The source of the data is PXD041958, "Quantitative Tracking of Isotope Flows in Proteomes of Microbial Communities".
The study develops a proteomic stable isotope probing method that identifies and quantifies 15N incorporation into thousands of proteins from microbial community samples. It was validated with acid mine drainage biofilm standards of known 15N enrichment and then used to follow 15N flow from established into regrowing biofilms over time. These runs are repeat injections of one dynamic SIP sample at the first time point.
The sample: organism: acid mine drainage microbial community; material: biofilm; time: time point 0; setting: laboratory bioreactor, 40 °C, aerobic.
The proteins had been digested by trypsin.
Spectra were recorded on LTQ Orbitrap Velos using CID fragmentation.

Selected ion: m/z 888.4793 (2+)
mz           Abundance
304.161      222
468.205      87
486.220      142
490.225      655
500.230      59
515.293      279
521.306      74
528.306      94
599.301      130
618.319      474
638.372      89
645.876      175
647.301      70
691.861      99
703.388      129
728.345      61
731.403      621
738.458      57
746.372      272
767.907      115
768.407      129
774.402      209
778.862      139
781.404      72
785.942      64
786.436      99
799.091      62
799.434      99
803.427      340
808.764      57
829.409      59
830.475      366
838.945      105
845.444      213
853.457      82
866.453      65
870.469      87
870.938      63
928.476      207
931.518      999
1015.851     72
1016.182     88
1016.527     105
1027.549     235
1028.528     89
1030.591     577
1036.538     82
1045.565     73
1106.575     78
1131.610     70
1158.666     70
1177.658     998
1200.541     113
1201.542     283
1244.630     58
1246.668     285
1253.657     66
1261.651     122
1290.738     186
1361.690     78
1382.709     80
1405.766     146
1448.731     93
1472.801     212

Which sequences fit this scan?
VAAEDIFVTVLKGQ[+0.9840]ER, 98%

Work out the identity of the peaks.
y2 (304.161); b5-18 (468.205); b5 (486.220); y4 (490.225); b6 (599.301); y5 (618.319); y11^2 (645.876); y12^2 (703.388); y6 (731.403); b7 (746.372); y13^2 (767.907); y13^2 iso1 (768.407); y14^2 (803.427); y7 (830.475); y15^2 (838.945); b8 (845.444); b9-18 (928.476); y8 (931.518); b10-18 (1027.549); y9 (1030.591); b10 (1045.565); y10 (1177.658); y11 (1290.738); y12 (1405.766); b14 (1472.801)

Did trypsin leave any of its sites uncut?
The enzyme failed to cut after K12, giving a count of 1.